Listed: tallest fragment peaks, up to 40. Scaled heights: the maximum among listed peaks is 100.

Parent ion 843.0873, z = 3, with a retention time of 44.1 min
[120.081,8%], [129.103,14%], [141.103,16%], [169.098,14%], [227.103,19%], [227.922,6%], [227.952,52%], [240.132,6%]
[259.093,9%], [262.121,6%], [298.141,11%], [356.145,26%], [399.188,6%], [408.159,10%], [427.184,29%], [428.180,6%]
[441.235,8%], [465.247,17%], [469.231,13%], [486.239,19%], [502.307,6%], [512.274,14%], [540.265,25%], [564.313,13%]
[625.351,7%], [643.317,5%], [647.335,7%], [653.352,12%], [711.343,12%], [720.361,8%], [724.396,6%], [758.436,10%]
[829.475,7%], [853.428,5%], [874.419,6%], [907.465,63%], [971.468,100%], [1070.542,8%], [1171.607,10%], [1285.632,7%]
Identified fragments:
m/z 465.247: y4
m/z 564.313: y5
m/z 711.343: y6
m/z 874.419: y7
m/z 971.468: y8
m/z 486.239: y8²⁺
m/z 1070.542: y9
m/z 1285.632: y11
m/z 643.317: y11²⁺
m/z 169.098: b2
m/z 298.141: b3
m/z 427.184: b4
m/z 540.265: b5
m/z 653.352: b6
m/z 724.396: b7
m/z 853.428: b8
m/z 129.103: y1-H2O
m/z 907.465: y8-CH4SO
m/z 720.361: b13-H2O²⁺
m/z 141.103: a2
m/z 399.188: a4
m/z 512.274: a5
m/z 227.103: internal PE
m/z 259.093: internal EE
m/z 262.121: internal NF
m/z 356.145: internal PEE
m/z 408.159: internal PYM(ox)
m/z 469.231: internal PEEI
m/z 120.081: Imm-F
Candidates, best first:
1) APEEILAEKNFNTVPYM(ox)VGFNK, 99%
Monoisotopic mass: 2526.2465 Da
Backbone bonds with an ion: 14 of 21
Measured neutral mass: 2526.240 Da
Order not shown by the fragments: A1-P2, K9-F11, N12-T13, G19-K22

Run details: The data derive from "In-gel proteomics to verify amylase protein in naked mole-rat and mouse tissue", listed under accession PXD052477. Organisms in this study: Mus musculus and Heterocephalus glaber. Tissue homogenized in RIPA, SDS-PAGE, gel bands (22-65 kDa) excised, reduced, alkylated, trypsin digested, StageTip cleanup; nanoLC C18 on Orbitrap Exploris 480 with FAIMS (-40/-60 V), DDA top 12. Recorded for this sample: extract: in-gel tryptic digest. Protein cleavage by trypsin. The spectra come from Orbitrap Exploris 480, and fragmentation was by HCD.